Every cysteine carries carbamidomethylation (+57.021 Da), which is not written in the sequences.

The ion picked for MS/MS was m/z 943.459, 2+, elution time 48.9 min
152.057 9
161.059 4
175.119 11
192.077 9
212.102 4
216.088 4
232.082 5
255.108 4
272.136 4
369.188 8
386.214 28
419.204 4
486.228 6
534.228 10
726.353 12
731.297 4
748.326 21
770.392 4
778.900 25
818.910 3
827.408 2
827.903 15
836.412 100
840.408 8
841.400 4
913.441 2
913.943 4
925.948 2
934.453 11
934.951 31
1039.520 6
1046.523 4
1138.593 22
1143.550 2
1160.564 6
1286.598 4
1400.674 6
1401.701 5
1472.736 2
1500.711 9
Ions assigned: y1 +R at 175.119, y3 +PN at 386.214, y6 +PNE at 726.353, y9 +AKN at 1039.520, y10 +V at 1138.593, y12 +FD at 1400.674, y13²⁺ +R at 778.900, y14²⁺ +D at 836.412, b4 at 486.228, b6 +FD at 748.326, b9 +VAK at 1046.523, b10 +N at 1160.564, b13 +PNE at 1500.711, y2-NH3 at 272.136, y3-NH3 at 369.188, y13-NH3²⁺ at 770.392, y14-H2O²⁺ at 827.408, y14-NH3²⁺ at 827.903, b6-NH3 at 731.297, b10-NH3 at 1143.550, precursor-H2O²⁺ at 934.453, precursor-NH3²⁺ at 934.951, internal NP at 212.102, internal DRF at 419.204, internal DDRF at 534.228
Possible peptides:
* VDDRFDVAKNPNEPNR - 0.99
Molecular formula: C79H124N26O28
Explained intensity: 84%
Bonds covered: 9 of 15
Protein: Twin-arginine translocation pathway signal sequence domain protein (SPO1860, Q5LSA8)
Taxon: Ruegeria pomeroyi
Observed mass: 1884.903 Da

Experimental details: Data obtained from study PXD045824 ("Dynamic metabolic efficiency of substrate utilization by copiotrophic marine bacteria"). Species in the dataset: Alteromonas macleodii and Ruegeria pomeroyi DSS-3. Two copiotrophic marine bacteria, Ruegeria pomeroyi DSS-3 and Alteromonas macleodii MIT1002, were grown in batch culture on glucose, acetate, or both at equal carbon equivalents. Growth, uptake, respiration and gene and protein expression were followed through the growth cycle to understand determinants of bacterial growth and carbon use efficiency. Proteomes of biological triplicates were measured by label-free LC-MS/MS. Sample details: strain: DSS-3; material: cells; medium: glucose + acetate. Proteins were cut into peptides with trypsin. Spectra from Orbitrap Fusion.